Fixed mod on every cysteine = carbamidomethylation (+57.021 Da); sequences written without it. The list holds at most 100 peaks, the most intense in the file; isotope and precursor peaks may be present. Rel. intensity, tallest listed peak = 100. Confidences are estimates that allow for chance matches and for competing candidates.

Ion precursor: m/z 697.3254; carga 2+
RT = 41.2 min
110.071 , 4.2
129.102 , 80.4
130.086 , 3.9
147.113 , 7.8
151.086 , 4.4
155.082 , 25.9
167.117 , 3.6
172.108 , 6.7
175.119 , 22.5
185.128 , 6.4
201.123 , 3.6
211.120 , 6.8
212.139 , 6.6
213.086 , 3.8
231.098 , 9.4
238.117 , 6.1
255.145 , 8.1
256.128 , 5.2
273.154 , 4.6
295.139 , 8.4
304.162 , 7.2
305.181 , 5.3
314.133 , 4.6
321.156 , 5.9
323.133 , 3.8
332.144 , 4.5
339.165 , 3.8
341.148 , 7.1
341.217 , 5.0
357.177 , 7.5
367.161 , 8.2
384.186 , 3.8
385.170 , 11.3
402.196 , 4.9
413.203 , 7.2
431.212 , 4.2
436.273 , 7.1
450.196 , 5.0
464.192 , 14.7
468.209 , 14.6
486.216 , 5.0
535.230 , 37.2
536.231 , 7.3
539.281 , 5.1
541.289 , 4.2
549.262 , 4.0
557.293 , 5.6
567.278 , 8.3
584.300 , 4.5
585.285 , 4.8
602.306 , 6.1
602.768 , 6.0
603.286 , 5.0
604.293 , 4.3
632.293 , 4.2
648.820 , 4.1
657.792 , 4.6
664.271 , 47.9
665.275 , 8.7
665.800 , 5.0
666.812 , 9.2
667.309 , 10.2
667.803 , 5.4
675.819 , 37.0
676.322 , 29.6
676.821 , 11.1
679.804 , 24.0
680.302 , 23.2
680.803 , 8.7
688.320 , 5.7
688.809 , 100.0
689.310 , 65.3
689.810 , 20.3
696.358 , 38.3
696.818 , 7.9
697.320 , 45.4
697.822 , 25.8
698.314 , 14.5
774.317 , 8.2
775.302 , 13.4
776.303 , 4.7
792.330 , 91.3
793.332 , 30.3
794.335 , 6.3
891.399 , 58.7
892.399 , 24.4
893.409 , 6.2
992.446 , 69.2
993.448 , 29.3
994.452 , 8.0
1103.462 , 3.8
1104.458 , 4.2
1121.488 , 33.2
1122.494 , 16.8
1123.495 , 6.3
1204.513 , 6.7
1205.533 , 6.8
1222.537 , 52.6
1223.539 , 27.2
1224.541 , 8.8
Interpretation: [+43.0058]-KTETVQEACER
Est. probability: 99%
Runners-up: none found
Modifications: carbamylation on the N-terminus
Molecular formula: C54H92N18O23S
Mass error: +4.2 ppm
Matched intensity: 65%
Cleavages seen: 10 of 10
Protein: DNA fragmentation factor subunit alpha (DFFA, O00273)
Protein positions: 281-291
Species: Homo sapiens
Measured neutral mass: 1392.636 Da
Order not fixed by the main ion series: none
Ions assigned:
| m/z | ion |
|---|---|
| 175.119 | y1 |
| 304.162 | y2 |
| 464.192 | y3 |
| 535.230 | y4 |
| 664.271 | y5 |
| 792.330 | y6 |
| 891.399 | y7 |
| 992.446 | y8 |
| 1121.488 | y9 |
| 1222.537 | y10 |
| 172.108 | b1 |
| 273.154 | b2 |
| 402.196 | b3 |
| 774.317 | y6-18 |
| 775.302 | y6-17 |
| 1104.458 | y9-17 |
| 602.768 | y10-18(2+) |
| 255.145 | b2-18 |
| 256.128 | b2-17 |
| 384.186 | b3-18 |
| 385.170 | b3-17 |
| 486.216 | b4-17 |
| 584.300 | b5-18 |
| 585.285 | b5-17 |
| 357.177 | b6-17(2+) |
| 688.320 | precursor-18(2+) |
| 688.809 | precursor-17(2+) |
| 697.320 | precursor(2+) |
| 201.123 | TV internal |
| 213.086 | TE-18 internal |
| 231.098 | TE internal |
| 314.133 | TET-18 internal |
| 332.144 | TET internal |
| 431.212 | TETV internal |
| 536.231 | y4+i |
| 665.275 | y5+i |
| 689.310 | precursor-17(2+)+i |
| 689.810 | precursor-17(2+)+2i |
| 697.822 | precursor(2+)+i |
| 776.303 | y6-17+i |
| 793.332 | y6+i |
| 794.335 | y6+2i |
| 892.399 | y7+i |
| 893.409 | y7+2i |
| 993.448 | y8+i |
| 994.452 | y8+2i |
| 1122.494 | y9+i |
| 1123.495 | y9+2i |
| 1223.539 | y10+i |
| 1224.541 | y10+2i |

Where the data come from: The biological material was derived from Homo sapiens. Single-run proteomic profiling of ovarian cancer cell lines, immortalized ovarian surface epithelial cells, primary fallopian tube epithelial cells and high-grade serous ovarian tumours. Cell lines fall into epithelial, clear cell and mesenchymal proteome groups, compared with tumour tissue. Recorded for this sample: material: cell line; strain: KURAMOCHI. Digestion protease: trypsin. The fragmentation method was HCD.